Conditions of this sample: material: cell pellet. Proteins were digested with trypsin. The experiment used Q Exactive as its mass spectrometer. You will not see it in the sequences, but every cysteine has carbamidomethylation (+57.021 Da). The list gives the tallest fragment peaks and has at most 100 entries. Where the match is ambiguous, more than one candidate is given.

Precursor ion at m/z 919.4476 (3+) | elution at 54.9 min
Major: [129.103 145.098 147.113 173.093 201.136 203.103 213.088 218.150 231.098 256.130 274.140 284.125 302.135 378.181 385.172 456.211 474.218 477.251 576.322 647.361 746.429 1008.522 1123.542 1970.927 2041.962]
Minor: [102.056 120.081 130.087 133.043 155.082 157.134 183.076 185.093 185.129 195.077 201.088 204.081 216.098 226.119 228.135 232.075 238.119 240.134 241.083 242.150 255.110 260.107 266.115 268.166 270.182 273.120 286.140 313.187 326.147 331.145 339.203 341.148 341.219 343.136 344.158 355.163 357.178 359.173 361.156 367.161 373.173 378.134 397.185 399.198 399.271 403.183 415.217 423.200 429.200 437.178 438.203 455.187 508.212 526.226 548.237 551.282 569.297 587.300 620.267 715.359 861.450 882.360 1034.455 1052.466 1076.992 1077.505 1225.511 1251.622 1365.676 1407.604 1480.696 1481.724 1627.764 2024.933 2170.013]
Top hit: TATEALQAGNTAFDNKDFDVAVVCAK [very high]
PTMs: only the fixed ones | Formula: C118H186N32O42S | Precursor error: +3.1 ppm | Matched intensity: 81% | Cleavages seen: 21 of 25 | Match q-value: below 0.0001 | Protein: DUF4398 domain-containing protein (HMPREF9195_01441, A0AA87NM54) | Protein positions: 108-133 | Order not shown by the fragments: T1-A2, G9-A12
Identified fragments:
- y1+, 147.113
- y2+, 218.150
- y3+, 378.181
- y4+, 477.251
- y5+, 576.322
- y6+, 647.361
- y7+, 746.429
- y8+, 861.450
- y9+, 1008.522
- y10+, 1123.542
- y11+, 1251.622
- y12+, 1365.676
- y13+, 1480.696
- y14+, 1627.764
- y18+, 1970.927
- y19+, 2041.962
- y20+, 2170.013
- b2+, 173.093
- b3+, 274.140
- b4+, 403.183
- b5+, 474.218
- b6+, 587.300
- b7+, 715.359
- y1-H2O+, 129.103
- y1-NH3+, 130.087
- y3-NH3+, 361.156
- y19-NH3+, 2024.933
- y20-NH3++, 1076.992
- b2-H2O+, 155.082
- b3-H2O+, 256.130
- b4-H2O+, 385.172
- b5-H2O+, 456.211
- b6-H2O+, 569.297
- a2+, 145.098
- internal AL-CO, 157.134
- internal EA-H2O, 183.076
- internal AL, 185.129
- internal EA, 201.088
- internal TE-CO, 203.103
- internal CA-CO, 204.081
- internal TE-H2O, 213.088
- internal NT, 216.098
- internal TE, 231.098
- internal CA, 232.075
- internal LQ, 242.150
- internal GNT-H2O, 255.110
- internal VC, 260.107
- internal VAV, 270.182
- internal GNT, 273.120
- internal ATE-H2O, 284.125
- internal DVA, 286.140
- internal ATE, 302.135
- internal ALQ, 313.187
- internal VCA, 331.145
- internal AGNT, 344.158
- internal VVC, 359.173
- internal ATEA, 373.173
- internal TEAL, 415.217
- E immonium, 102.056
- F immonium, 120.081
- C(cam) immonium, 133.043